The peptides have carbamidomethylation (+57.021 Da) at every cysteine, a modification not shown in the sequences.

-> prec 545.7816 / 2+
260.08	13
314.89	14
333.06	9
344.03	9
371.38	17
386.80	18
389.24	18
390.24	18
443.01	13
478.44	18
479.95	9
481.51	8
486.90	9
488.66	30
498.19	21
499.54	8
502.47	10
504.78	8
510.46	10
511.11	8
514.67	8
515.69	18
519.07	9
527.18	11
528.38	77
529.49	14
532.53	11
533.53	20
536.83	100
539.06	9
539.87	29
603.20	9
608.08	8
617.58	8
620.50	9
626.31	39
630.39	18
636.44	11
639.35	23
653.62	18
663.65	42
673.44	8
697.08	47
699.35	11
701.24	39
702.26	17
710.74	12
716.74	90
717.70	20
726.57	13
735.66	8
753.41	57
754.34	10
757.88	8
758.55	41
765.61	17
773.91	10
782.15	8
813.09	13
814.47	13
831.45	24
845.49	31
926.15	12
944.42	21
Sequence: GGMSGAQLEIK (99%)
Share of listed intensity explained: 27%
Bonds covered: 8 of 10
From protein: Pyruvate:ferredoxin oxidoreductase (nifJ_3, A0A136WEC6)
Neutral mass: 1089.549 Da
Order taken from the database: G1-M3
Ions assigned:
y2: 260.08
b4: 333.06
y3: 389.24
b5: 390.24
y4: 502.47
precursor-H2O^2: 536.83
y5: 630.39
y6: 701.24
y7: 758.55
b9: 831.45
y8: 845.49
b10: 944.42

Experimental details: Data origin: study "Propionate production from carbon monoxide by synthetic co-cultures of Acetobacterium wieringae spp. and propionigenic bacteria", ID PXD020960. The study covers Acetobacterium wieringae and Anaerotignum neopropionicum DSM 3847. Cell pellets lysed in SDS buffer with sonication; 60 µg protein run shortly on SDS-PAGE, lane cut into four slices, reduced, alkylated, in-gel trypsin digested, C18 cleanup; nanoLC C18 reversed phase, LTQ-Orbitrap XL positive mode, data-dependent CID MS/MS, label-free quantitation. Sample conditions: strain: Acetobacterium wieringae strain JM + Anaerotignum neopropionicum DSM 3847; material: cell pellet; treatment: carbon monoxide with 20 mM acetate; medium: basal medium with 1 mM formate, 0.1 g/L yeast extract, 20 mM acetate, CO/N2/CO2 (50:30:20) headspace; time: day 15; extract: SDS lysate, in-gel trypsin digest; fraction: gel slice 1. Cleavage enzyme: trypsin. Dissociation method: CID. The fragment scans are low resolution (about ±0.5 m/z).